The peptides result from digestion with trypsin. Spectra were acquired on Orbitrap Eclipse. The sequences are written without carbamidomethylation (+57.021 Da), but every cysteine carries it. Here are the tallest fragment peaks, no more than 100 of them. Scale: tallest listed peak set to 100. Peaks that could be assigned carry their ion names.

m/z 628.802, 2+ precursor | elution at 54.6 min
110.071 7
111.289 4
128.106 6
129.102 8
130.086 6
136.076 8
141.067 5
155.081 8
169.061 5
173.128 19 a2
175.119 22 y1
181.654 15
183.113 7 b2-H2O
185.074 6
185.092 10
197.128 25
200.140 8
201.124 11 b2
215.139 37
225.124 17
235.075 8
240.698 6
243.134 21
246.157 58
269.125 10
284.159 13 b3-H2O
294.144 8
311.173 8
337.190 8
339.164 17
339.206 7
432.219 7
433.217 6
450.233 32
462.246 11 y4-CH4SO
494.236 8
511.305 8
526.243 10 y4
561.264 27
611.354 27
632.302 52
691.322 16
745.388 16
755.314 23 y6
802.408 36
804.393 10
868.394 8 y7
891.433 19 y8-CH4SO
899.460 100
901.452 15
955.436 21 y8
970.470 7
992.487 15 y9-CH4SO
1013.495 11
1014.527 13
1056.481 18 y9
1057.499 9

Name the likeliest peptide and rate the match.
VTTSLNDM(+15.99)GFR
Match probability: 99%
Probably co-isolated: ELNPGLAEADAR/2 at m/z 628.32, with 243.134 b2, 246.157 y2, 432.219 y4, 561.264 y5, 632.302 y6, 745.388 y7, 802.408 y8, 899.460 y9